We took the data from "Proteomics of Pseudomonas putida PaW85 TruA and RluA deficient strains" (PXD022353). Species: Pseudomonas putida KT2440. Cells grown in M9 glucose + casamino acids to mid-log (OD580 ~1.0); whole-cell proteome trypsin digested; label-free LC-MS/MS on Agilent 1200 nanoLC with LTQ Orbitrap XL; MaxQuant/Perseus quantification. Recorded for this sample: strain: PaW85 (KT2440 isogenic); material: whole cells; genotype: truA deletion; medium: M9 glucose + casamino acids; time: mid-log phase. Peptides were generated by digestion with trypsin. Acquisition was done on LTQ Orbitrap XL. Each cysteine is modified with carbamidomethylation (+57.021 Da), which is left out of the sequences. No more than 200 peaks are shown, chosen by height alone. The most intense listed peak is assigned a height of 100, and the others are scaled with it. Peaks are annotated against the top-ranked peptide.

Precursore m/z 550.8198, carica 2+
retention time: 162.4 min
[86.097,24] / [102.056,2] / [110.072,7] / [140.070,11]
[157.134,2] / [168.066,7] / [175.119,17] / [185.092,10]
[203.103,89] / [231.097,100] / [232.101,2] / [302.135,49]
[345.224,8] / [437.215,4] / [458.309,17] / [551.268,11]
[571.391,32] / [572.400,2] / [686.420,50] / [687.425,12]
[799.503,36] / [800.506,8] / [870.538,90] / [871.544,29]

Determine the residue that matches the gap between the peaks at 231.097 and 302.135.
Subtraction gives 71.038, which matches the residue mass of alanine (A) (71.037).

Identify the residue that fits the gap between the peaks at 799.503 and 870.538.
The spacing comes out at 71.035. That corresponds to alanine (A), residue mass 71.037.

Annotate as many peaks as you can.
231.097	b2
870.538	y8
203.103	a2
686.420	y6
302.135	b3
799.503	y7
571.391	y5
871.544	y8 isotope
86.097	immonium L/I
175.119	y1
458.309	y4
687.425	y6 isotope
345.224	y3
800.506	y7 isotope
232.101	b2 isotope
102.056	immonium E

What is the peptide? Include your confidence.
TEALDILAVR (prob. 99%)

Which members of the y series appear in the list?
y1, y3, y4, y5, y6, y7 and y8.

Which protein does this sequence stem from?
ATP/GTP-binding protein of the AAA+ family (PP_1876, Q88LQ3), residues 257 to 266.